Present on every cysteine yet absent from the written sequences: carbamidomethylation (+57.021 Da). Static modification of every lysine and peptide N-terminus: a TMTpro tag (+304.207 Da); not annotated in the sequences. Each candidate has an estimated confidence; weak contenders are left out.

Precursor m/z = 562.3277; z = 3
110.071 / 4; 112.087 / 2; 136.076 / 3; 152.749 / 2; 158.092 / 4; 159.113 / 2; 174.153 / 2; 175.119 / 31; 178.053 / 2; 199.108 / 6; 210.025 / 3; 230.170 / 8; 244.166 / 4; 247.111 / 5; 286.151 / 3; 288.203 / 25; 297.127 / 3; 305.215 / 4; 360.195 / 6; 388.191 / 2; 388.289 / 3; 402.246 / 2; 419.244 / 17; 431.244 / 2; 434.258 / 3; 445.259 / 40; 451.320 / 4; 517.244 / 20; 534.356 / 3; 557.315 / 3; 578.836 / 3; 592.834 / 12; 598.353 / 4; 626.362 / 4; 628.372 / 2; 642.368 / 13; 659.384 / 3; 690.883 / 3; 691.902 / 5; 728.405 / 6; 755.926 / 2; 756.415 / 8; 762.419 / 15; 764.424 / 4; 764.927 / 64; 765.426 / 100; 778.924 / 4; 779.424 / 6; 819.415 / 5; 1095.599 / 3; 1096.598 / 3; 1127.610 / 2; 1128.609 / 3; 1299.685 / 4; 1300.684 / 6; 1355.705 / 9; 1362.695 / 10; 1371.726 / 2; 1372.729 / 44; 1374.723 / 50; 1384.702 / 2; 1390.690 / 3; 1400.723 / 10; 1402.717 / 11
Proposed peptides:
1) EKCSAVVQR (prob. 0.90)
PTMs: only the fixed ones | Theoretical neutral mass: 1683.9587 Da | Precursor mass error: +1.5 ppm | Bonds covered: 8 of 8 | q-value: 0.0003 | Protein match: MORN repeat-containing protein 4 (Morn4, Q6PGF2) | Position in protein: 125-133 | Order taken from the database: none
What each peak is:
- 112.087: immonium R-NH3
- 158.092: y1-NH3
- 175.119: y1
- 286.151: y2-NH3
- 305.215: intact tag
- 402.246: y3
- 434.258: b1
- 557.315: b4++
- 592.834: b5++
- 626.362: y8++
- 642.368: b6++
- 659.384: y6
- 691.902: b7++
- 755.926: b8++
- 819.415: y7
- 1096.598: b4-NH3

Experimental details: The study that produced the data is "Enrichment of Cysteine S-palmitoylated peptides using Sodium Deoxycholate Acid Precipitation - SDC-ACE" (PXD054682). The study's record names Acyrthosiphon pisum and Mus musculus. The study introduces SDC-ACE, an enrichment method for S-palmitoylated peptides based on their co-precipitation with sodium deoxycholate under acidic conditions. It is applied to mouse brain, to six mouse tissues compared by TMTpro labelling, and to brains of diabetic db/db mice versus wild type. Digestion of the proteins employed trypsin. Peptide fragmentation: HCD.